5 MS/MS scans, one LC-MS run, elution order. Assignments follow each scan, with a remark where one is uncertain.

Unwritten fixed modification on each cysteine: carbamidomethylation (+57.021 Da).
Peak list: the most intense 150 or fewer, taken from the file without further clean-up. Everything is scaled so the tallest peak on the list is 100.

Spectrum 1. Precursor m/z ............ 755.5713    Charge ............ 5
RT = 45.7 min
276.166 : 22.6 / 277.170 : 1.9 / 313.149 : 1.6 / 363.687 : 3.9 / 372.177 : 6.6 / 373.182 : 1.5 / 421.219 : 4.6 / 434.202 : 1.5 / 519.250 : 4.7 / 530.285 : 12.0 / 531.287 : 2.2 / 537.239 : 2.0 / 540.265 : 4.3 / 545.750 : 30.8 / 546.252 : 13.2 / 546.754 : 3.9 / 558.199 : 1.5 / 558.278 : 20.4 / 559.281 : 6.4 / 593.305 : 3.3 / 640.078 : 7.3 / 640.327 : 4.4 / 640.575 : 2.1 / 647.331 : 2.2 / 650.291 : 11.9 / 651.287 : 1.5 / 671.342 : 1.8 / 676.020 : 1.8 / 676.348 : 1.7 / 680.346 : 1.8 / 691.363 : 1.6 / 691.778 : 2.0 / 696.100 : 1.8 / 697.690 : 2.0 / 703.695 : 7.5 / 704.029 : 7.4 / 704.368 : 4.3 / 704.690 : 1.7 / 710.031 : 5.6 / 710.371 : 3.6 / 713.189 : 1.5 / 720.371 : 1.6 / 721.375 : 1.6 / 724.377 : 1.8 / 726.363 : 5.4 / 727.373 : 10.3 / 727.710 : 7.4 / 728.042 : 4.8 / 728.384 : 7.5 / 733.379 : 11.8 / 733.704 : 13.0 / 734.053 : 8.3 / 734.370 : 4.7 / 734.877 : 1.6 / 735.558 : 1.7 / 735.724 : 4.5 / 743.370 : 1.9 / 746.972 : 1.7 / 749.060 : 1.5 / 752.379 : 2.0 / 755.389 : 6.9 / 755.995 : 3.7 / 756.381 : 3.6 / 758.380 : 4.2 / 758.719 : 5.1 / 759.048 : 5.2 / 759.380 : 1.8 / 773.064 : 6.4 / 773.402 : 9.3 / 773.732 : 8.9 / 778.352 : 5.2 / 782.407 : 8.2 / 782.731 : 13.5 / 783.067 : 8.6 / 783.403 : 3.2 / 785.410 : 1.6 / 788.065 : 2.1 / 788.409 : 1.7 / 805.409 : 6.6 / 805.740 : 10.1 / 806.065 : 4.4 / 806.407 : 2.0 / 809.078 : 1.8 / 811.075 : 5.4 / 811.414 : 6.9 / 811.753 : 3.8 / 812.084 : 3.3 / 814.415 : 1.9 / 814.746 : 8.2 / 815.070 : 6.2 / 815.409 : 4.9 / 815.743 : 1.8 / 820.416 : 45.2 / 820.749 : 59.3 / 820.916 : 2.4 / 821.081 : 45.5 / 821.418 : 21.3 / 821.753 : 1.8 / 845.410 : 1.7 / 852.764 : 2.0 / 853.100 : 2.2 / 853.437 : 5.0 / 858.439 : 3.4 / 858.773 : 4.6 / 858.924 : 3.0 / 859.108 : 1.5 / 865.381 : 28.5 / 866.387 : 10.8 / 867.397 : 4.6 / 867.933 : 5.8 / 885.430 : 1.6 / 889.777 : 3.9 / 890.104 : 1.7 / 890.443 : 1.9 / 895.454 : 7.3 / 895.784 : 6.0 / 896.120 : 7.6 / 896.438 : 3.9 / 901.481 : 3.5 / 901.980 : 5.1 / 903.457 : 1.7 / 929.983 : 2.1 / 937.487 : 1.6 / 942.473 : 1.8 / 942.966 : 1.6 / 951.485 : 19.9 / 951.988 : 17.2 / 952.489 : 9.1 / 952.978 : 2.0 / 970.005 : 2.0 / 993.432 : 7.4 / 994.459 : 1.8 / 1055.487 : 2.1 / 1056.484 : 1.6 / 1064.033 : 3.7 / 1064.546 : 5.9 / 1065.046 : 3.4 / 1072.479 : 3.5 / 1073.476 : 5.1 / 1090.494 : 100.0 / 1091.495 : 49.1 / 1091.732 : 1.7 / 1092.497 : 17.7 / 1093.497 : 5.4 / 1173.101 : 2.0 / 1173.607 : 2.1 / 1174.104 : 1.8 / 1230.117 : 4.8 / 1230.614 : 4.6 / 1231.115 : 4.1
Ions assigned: 276.17 = y2 | 519.25 = y4 | 650.29 = y5 | 778.35 = y6 | 865.38 = y7 | 993.43 = y8 | 1090.49 = y9 | 545.75 = y9(2+) | 421.22 = b4 | 558.28 = b5 | 726.36 = b7 | 363.69 = b7(2+) | 901.48 = b17(2+) | 970.01 = b18(2+) | 676.02 = b19(3+) | 1064.03 = b20(2+) | 733.38 = b21(3+) | 1173.10 = b22(2+) | 782.41 = b22(3+) | 1230.12 = b23(2+) | 820.42 = b23(3+) | 852.76 = b24(3+) | 895.45 = b25(3+) | 373.18 = y3-H2O | 1072.48 = y9-H2O | 1073.48 = y9-NH3 | 537.24 = y9-NH3(2+) | 540.27 = b5-H2O | 805.41 = b8-H2O | 530.29 = a5 | 313.15 = TPN internal | 372.18 = PHH internal | 434.20 = TAFN internal | 277.17 = y2 isotope | 531.29 = a5 isotope | 546.25 = y9(2+) isotope | 546.75 = y9(2+) 2nd isotope | 559.28 = b5 isotope | 806.41 = b8-H2O isotope | 820.75 = b23(3+) isotope | 821.08 = b23(3+) 2nd isotope | 821.42 = b23(3+) 3rd isotope | 853.10 = b24(3+) isotope | 853.44 = b24(3+) 2nd isotope | 866.39 = y7 isotope | 867.40 = y7 2nd isotope | 895.78 = b25(3+) isotope | 896.12 = b25(3+) 2nd isotope | 901.98 = b17(2+) isotope | 1091.50 = y9 isotope | 1092.50 = y9 2nd isotope | 1093.50 = y9 3rd isotope | 1173.61 = b22(2+) isotope | 1174.10 = b22(2+) 2nd isotope | 1230.61 = b23(2+) isotope | 1231.12 = b23(2+) 2nd isotope
First choice: VSPHHPAPTPNPR(me2)ASLNHSTAFNPQPQSQMQDTR (0.75)
Neutral mass: 3772.820 Da

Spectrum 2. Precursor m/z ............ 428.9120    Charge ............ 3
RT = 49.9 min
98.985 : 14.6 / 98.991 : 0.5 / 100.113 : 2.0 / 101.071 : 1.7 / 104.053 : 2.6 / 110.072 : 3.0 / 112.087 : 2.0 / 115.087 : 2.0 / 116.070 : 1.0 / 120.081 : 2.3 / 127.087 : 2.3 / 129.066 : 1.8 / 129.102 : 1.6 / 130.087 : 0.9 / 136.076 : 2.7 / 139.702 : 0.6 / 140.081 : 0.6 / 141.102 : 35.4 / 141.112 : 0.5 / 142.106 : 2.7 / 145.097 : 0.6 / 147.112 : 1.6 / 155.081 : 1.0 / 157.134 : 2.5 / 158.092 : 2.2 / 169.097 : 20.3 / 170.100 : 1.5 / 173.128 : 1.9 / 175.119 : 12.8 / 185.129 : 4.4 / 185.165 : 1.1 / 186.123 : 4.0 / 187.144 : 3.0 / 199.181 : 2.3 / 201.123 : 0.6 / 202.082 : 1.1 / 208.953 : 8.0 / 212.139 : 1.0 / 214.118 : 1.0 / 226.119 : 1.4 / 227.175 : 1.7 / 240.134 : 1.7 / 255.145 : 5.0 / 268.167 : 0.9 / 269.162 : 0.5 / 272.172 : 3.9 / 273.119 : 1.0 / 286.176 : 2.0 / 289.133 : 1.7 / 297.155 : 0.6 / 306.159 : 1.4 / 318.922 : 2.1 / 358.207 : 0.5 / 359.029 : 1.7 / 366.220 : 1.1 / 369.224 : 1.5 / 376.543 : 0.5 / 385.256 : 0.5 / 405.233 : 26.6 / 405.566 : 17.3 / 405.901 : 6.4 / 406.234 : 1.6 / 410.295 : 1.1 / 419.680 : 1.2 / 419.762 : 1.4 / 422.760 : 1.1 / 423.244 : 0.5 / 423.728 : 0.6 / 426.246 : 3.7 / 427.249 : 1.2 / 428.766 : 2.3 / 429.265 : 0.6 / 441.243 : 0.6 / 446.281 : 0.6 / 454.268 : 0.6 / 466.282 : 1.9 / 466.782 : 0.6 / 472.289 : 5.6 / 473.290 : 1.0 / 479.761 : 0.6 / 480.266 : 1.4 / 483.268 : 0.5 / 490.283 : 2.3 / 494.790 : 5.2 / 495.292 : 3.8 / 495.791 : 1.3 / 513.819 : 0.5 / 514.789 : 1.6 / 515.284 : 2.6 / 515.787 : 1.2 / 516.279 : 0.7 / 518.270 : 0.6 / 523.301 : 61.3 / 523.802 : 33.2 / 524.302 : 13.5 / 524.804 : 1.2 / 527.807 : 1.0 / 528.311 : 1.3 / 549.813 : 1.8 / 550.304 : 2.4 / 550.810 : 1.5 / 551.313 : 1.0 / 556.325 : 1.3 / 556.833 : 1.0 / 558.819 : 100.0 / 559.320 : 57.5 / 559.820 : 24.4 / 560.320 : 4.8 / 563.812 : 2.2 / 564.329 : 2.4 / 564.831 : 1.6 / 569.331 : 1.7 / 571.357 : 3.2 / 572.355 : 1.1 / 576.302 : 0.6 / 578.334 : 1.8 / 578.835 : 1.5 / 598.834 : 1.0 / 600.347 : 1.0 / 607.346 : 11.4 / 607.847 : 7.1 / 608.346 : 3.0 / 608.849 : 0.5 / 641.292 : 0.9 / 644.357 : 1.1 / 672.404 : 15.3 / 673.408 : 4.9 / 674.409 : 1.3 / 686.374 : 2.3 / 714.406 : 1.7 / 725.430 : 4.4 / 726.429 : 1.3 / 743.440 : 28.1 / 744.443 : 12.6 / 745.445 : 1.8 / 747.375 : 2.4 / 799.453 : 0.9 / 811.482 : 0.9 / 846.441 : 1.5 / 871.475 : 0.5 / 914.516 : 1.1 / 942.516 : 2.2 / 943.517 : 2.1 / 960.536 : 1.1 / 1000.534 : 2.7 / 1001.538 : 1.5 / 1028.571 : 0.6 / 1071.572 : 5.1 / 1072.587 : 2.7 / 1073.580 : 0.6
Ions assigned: 175.12 = y1 | 306.16 = y2 | 490.28 = y4 | 366.22 = y6(2+) | 422.76 = y7(2+) | 466.28 = y8(2+) | 494.79 = y9(2+) | 523.30 = y10(2+) | 558.82 = y11(2+) | 607.35 = y12(2+) | 405.23 = y12(3+) | 169.10 = b2 | 240.13 = b3 | 297.16 = b4 | 158.09 = y1-NH3 | 289.13 = y2-NH3 | 714.41 = y6-NH3 | 914.52 = y8-NH3 | 1028.57 = y10-NH3 | 514.79 = y10-NH3(2+) | 549.81 = y11-H2O(2+) | 550.30 = y11-NH3(2+) | 598.83 = y12-NH3(2+) | 141.10 = a2 | 212.14 = a3 | 269.16 = a4 | 101.07 = AG-CO internal | 129.07 = AG internal | 157.13 = AL-CO internal | 173.13 = SL-CO internal | 185.13 = AL internal | 201.12 = SL internal | 202.08 = GGS internal | 226.12 = PAG internal | 273.12 = AGGS internal | 104.05 = immonium M | 112.09 = immonium R-NH3 | 142.11 = a2 isotope | 170.10 = b2 isotope | 405.57 = y12(3+) isotope | 405.90 = y12(3+) 2nd isotope | 406.23 = y12(3+) 3rd isotope | 466.78 = y8(2+) isotope | 495.29 = y9(2+) isotope | 495.79 = y9(2+) 2nd isotope | 523.80 = y10(2+) isotope | 524.30 = y10(2+) 2nd isotope | 524.80 = y10(2+) 3rd isotope | 550.81 = y11-NH3(2+) isotope | 551.31 = y11-NH3(2+) 2nd isotope | 559.32 = y11(2+) isotope | 559.82 = y11(2+) 2nd isotope | 560.32 = y11(2+) 3rd isotope | 607.85 = y12(2+) isotope | 608.35 = y12(2+) 2nd isotope | 608.85 = y12(2+) 3rd isotope
First choice: APAGGSLGR(me2)ALMR (0.85)
Theoretical neutral mass: 1283.7132 Da
Protein: Large subunit GTPase 1 homolog (LSG1, Q9H089)
Neutral mass: 1283.714 Da

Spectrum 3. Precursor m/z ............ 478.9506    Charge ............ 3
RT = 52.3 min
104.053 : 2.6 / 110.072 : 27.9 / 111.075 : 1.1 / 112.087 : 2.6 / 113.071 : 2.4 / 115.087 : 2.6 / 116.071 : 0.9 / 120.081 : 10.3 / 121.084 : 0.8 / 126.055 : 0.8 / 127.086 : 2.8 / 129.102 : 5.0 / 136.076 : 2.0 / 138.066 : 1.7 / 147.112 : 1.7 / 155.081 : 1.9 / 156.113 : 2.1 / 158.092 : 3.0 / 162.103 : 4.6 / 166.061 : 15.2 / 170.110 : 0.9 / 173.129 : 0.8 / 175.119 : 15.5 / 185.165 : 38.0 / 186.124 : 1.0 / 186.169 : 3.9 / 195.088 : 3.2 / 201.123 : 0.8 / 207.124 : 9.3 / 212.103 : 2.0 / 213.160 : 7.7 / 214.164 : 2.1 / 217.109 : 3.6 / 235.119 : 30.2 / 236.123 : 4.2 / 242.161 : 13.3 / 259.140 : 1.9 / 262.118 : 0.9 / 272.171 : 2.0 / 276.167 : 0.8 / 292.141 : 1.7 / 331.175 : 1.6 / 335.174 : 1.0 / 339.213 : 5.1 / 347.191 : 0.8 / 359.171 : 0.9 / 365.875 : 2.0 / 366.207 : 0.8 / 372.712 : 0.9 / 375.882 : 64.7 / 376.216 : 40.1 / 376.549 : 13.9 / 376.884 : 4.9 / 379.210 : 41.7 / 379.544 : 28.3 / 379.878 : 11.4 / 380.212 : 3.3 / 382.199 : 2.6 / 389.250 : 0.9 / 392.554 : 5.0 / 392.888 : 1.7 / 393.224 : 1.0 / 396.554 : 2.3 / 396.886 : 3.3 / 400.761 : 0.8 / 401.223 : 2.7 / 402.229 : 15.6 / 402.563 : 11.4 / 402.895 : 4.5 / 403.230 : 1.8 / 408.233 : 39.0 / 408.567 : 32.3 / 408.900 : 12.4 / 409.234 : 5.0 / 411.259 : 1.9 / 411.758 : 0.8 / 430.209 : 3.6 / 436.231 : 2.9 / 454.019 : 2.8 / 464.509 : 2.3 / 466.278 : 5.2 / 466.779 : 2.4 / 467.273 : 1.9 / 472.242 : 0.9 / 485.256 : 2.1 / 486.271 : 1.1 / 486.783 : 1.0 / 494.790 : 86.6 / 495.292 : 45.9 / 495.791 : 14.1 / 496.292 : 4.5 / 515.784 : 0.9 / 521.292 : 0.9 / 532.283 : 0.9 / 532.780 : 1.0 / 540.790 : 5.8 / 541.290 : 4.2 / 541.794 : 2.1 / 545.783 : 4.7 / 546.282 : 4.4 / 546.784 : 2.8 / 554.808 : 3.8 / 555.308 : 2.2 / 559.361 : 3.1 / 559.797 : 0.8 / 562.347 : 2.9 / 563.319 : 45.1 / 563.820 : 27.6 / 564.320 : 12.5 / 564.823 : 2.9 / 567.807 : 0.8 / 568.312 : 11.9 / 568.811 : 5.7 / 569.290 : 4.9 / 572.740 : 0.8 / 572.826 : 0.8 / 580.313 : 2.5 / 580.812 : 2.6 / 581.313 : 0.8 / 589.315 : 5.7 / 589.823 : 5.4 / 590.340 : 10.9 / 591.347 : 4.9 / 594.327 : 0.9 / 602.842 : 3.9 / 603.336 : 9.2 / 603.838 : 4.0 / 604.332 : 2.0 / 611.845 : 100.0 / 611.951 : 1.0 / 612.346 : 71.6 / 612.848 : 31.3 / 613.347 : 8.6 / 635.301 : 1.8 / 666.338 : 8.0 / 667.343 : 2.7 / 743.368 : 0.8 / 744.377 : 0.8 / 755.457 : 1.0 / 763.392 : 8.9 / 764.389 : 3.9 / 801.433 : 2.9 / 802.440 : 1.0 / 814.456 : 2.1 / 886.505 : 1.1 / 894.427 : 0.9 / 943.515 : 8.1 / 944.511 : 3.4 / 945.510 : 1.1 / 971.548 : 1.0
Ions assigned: 175.12 = y1 | 276.17 = y2 | 389.25 = y3 | 559.36 = y5 | 400.76 = y7(2+) | 466.28 = y8(2+) | 494.79 = y9(2+) | 563.32 = y10(2+) | 375.88 = y10(3+) | 611.85 = y11(2+) | 408.23 = y11(3+) | 213.16 = b2 | 158.09 = y1-NH3 | 259.14 = y2-NH3 | 186.12 = y3-H2O(2+) | 971.55 = y9-NH3 | 554.81 = y10-NH3(2+) | 602.84 = y11-H2O(2+) | 603.34 = y11-NH3(2+) | 185.17 = a2 | 195.09 = HG internal | 207.12 = PH-CO internal | 214.16 = GR(me2)-CO internal | 235.12 = PH internal | 242.16 = GR(me2) internal | 292.14 = PHG internal | 104.05 = immonium M | 110.07 = immonium H | 112.09 = immonium R-NH3 | 111.08 = immonium H isotope | 186.17 = a2 isotope | 236.12 = PH internal isotope | 376.22 = y10(3+) isotope | 376.55 = y10(3+) 2nd isotope | 376.88 = y10(3+) 3rd isotope | 408.57 = y11(3+) isotope | 408.90 = y11(3+) 2nd isotope | 409.23 = y11(3+) 3rd isotope | 466.78 = y8(2+) isotope | 495.29 = y9(2+) isotope | 495.79 = y9(2+) 2nd isotope | 496.29 = y9(2+) 3rd isotope | 555.31 = y10-NH3(2+) isotope | 563.82 = y10(2+) isotope | 564.32 = y10(2+) 2nd isotope | 564.82 = y10(2+) 3rd isotope | 603.84 = y11-NH3(2+) isotope | 612.35 = y11(2+) isotope | 612.85 = y11(2+) 2nd isotope | 613.35 = y11(2+) 3rd isotope
First choice: VLPHGMGR(me2)GLLTR (0.75)
Neutral mass: 1433.830 Da

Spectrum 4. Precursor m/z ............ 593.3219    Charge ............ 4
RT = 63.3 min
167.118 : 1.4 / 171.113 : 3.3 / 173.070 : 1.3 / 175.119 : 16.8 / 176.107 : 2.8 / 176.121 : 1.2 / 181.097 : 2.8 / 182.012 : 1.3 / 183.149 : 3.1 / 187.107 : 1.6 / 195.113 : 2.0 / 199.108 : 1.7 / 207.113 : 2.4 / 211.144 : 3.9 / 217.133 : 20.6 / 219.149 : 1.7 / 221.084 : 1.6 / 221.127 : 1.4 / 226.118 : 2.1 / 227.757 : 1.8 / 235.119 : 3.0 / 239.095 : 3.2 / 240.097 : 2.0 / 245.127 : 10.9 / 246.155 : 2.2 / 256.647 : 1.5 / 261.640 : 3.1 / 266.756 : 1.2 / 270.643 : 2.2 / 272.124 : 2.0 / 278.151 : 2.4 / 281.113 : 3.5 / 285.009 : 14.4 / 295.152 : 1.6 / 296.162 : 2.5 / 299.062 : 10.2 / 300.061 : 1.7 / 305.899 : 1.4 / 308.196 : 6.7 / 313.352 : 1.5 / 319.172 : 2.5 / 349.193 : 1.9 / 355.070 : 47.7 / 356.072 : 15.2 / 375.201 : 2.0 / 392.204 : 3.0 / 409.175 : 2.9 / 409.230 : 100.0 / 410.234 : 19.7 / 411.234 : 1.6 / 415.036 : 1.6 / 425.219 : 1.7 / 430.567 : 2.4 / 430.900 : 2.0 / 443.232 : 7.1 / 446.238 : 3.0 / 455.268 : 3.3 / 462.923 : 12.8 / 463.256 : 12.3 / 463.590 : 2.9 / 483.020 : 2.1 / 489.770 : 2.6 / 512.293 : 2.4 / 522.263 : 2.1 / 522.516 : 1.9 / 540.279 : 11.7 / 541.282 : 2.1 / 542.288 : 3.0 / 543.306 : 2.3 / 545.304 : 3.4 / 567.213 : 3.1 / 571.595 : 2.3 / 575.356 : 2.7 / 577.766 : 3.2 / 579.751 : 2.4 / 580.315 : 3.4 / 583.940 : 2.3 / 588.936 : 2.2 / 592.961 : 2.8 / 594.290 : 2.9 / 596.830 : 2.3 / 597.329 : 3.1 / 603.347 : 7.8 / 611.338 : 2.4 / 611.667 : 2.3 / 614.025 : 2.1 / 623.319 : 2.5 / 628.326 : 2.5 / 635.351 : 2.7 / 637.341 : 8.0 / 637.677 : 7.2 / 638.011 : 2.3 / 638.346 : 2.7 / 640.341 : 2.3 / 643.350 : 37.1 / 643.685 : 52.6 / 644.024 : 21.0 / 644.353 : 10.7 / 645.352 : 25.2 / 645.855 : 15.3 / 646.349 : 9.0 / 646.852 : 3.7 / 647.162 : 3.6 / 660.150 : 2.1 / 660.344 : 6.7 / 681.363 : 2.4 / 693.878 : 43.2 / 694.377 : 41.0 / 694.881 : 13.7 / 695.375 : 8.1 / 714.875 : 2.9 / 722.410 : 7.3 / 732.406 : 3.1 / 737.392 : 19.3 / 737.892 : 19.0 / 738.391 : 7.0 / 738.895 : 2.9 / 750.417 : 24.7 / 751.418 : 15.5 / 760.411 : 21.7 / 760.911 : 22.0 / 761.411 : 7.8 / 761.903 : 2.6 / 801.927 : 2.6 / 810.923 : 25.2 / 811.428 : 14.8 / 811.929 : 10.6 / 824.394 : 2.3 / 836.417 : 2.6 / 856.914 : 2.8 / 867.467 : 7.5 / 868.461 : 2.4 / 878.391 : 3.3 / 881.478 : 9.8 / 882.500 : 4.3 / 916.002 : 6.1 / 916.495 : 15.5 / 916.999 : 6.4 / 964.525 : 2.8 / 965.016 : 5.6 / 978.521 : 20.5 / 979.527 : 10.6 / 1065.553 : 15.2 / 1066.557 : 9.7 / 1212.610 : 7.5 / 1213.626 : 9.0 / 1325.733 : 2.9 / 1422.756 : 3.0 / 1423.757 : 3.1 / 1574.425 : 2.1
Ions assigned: 175.12 = y1 | 409.23 = y3 | 319.17 = y5(2+) | 596.83 = y9(2+) | 645.35 = y10(2+) | 430.57 = y10(3+) | 693.88 = y11(2+) | 462.92 = y11(3+) | 737.39 = y12(2+) | 810.92 = y13(2+) | 916.00 = y15(2+) | 964.53 = y16(2+) | 643.35 = y16(3+) | 245.13 = b2 | 443.23 = b4 | 540.28 = b5 | 637.34 = b6 | 750.42 = b7 | 867.47 = b15(2+) | 295.15 = y2-NH3 | 392.20 = y3-NH3 | 801.93 = y13-H2O(2+) | 425.22 = b4-H2O | 522.26 = b5-H2O | 732.41 = b7-H2O | 217.13 = a2 | 167.12 = PP-CO internal | 171.11 = PT-CO internal | 181.10 = PT-H2O internal | 183.15 = PL-CO internal | 195.11 = PP internal | 199.11 = PT internal | 211.14 = PL internal | 235.12 = PH internal | 278.15 = PPT-H2O internal | 296.16 = PPT internal | 308.20 = PPL internal | 455.27 = PPLF internal | 603.35 = PPTPPL internal | 176.12 = y1 isotope | 410.23 = y3 isotope | 411.23 = y3 2nd isotope | 430.90 = y10(3+) isotope | 463.26 = y11(3+) isotope | 463.59 = y11(3+) 2nd isotope | 541.28 = b5 isotope | 597.33 = y9(2+) isotope | 638.35 = b6 isotope | 643.69 = y16(3+) isotope | 644.02 = y16(3+) 2nd isotope | 644.35 = y16(3+) 3rd isotope | 645.86 = y10(2+) isotope | 694.38 = y11(2+) isotope | 694.88 = y11(2+) 2nd isotope | 737.89 = y12(2+) isotope | 738.39 = y12(2+) 2nd isotope | 738.90 = y12(2+) 3rd isotope | 751.42 = b7 isotope | 811.43 = y13(2+) isotope | 811.93 = y13(2+) 2nd isotope
First choice: FPPTPPLFSPPPR(me2)HHLDPHR (0.85)
Theoretical neutral mass: 2369.2545 Da
Protein: BCL11 transcription factor A (BCL11A, Q9H165)
Neutral mass: 2369.258 Da

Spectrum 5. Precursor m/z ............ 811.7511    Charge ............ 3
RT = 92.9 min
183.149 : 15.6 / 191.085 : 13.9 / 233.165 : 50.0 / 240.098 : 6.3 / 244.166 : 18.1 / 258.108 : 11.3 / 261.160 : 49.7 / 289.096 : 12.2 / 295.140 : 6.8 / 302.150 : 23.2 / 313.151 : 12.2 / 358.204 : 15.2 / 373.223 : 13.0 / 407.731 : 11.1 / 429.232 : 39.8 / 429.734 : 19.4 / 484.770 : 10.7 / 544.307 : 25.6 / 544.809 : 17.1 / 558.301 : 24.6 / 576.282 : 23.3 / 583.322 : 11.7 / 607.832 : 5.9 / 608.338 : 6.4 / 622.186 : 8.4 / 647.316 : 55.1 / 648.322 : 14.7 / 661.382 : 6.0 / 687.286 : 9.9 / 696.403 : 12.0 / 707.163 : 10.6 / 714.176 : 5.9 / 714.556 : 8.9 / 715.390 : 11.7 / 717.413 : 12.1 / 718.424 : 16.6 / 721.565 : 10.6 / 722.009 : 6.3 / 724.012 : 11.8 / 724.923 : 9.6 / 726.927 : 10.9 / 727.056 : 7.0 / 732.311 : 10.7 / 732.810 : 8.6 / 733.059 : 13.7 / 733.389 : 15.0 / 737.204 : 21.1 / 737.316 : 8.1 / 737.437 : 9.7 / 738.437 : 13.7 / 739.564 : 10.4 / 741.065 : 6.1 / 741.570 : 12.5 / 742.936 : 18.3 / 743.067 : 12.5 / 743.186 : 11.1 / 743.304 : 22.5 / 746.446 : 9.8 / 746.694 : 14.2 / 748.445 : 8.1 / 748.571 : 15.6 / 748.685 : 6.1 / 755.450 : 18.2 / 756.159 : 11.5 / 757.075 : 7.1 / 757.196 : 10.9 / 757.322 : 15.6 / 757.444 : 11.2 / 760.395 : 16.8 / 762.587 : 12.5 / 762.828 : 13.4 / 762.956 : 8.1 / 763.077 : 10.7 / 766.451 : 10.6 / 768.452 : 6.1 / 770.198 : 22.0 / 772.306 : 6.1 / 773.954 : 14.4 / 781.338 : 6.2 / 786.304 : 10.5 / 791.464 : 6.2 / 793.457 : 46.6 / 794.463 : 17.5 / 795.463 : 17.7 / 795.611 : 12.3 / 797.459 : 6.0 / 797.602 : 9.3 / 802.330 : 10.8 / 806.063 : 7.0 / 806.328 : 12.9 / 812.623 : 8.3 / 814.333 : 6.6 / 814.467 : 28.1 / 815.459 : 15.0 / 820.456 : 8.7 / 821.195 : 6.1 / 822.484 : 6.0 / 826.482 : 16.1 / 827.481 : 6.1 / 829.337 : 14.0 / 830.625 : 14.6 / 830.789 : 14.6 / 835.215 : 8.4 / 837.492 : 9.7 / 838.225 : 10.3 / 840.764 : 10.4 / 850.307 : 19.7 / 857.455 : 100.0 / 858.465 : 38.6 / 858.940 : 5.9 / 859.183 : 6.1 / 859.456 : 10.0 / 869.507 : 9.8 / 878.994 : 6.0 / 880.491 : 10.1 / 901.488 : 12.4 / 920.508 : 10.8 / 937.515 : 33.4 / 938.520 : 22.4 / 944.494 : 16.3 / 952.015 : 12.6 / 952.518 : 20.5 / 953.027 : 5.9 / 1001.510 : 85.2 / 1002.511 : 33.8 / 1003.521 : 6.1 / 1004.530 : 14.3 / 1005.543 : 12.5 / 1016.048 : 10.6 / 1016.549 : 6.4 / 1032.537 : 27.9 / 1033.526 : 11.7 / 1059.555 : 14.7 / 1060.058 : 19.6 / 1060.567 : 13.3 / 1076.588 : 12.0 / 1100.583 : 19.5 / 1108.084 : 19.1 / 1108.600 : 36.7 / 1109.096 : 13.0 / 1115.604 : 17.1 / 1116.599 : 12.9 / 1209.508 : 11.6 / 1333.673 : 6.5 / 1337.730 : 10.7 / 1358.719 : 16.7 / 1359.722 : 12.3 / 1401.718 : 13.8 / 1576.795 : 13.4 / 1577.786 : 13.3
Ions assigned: 244.17 = y2 | 358.20 = y3 | 576.28 = y5 | 647.32 = y6 | 760.40 = y7 | 857.46 = y8 | 429.23 = y8(2+) | 944.49 = y9 | 1001.51 = y10 | 1100.58 = y11 | 1401.72 = y14 | 952.02 = y18(2+) | 1016.05 = y19(2+) | 1059.56 = y20(2+) | 1108.08 = y21(2+) | 1032.54 = b9 | 1333.67 = b12 | 1576.80 = b15 | 583.32 = y6-CH4SO | 696.40 = y7-CH4SO | 793.46 = y8-CH4SO | 880.49 = y9-CH4SO | 937.52 = y10-CH4SO | 1337.73 = y14-CH4SO | 732.31 = b7-NH3 | 191.09 = a2 | 1004.53 = a9 | 295.14 = PSQ-H2O internal | 302.15 = PGF internal | 313.15 = PSQ internal | 715.39 = PSQFAR(me2) internal | 429.73 = y8(2+) isotope | 648.32 = y6 isotope | 794.46 = y8-CH4SO isotope | 795.46 = y8-CH4SO 2nd isotope | 858.47 = y8 isotope | 938.52 = y10-CH4SO isotope | 952.52 = y18(2+) isotope | 953.03 = y18(2+) 2nd isotope | 1002.51 = y10 isotope | 1003.52 = y10 2nd isotope | 1016.55 = y19(2+) isotope | 1060.06 = y20(2+) isotope | 1060.57 = y20(2+) 2nd isotope | 1577.79 = b15 isotope
First choice: MSPSQFAR(me2)VPGFVGSPLAAM(ox)NPK (0.85)
Theoretical neutral mass: 2432.2345 Da
Protein: Protein PAT1 homolog 1 (PATL1, Q86TB9)
Neutral mass: 2432.231 Da

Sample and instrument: Sampled organism(s): Homo sapiens. Urea lysis, reduction, alkylation, trypsin digestion, C18 desalting; immunoaffinity enrichment (MethylScan) with mono-methyl, asymmetric and symmetric dimethyl arginine motif antibodies; STAGE tip cleanup, secondary trypsin digest; label-free LC-MS/MS on Orbitrap Fusion Lumos. Digested with trypsin. Peptides were fragmented with HCD.